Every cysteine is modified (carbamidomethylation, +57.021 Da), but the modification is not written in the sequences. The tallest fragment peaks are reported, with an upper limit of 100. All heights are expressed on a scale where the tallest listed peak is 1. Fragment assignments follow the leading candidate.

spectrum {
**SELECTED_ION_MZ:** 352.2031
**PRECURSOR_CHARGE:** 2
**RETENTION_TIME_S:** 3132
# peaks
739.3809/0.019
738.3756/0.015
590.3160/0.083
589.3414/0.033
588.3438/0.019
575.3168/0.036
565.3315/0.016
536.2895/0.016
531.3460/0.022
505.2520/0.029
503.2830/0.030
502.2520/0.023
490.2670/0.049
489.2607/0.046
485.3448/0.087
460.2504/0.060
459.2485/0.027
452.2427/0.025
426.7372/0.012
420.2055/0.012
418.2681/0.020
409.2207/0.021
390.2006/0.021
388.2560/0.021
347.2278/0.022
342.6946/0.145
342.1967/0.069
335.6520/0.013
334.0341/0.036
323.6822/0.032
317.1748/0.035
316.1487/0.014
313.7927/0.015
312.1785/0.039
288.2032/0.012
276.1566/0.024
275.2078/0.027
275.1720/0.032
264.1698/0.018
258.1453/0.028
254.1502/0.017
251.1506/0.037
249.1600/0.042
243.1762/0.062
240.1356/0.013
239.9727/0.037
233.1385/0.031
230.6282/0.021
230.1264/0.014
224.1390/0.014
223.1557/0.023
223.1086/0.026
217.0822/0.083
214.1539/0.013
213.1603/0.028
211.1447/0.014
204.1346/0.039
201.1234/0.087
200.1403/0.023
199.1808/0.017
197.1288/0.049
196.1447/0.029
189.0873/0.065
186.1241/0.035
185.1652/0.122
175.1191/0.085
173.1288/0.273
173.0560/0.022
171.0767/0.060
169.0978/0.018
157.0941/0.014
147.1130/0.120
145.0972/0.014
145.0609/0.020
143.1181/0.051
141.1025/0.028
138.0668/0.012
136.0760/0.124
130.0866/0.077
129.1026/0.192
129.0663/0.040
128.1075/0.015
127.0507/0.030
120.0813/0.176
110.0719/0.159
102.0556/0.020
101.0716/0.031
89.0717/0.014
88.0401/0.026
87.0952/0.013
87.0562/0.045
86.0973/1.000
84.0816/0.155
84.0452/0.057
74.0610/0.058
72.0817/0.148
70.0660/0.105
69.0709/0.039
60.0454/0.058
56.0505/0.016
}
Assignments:
86.10  L/I immonium
173.13  a2
129.10  y1-H2O
84.08  K-NH3 immonium
147.11  y1
201.12  b2
590.32  y6
130.09  y1-NH3
60.05  S immonium
204.13  y2
186.12  y2-H2O
503.28  y5
88.04  D immonium
388.26  y4
316.15  b3
Sequence: LSDALGK, probability 85%; else LSDAIGK, probability 5%
Leucine and isoleucine cannot be told apart here.
Elemental formula: C30H54N8O11
Error: +0.6 ppm
Bond coverage: 5 of 6
Precursor neutral mass: 702.392 Da

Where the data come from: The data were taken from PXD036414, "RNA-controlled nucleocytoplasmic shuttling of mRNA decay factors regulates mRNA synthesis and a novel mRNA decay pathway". organism=Saccharomyces cerevisiae. Sample conditions: treatment: anti-FLAG pull-down (bait Xrn1-FLAG); extract: SDS-PAGE in-gel tryptic digest. Digestion protease: trypsin. Fragmentation by HCD; spectra measured on Q Exactive.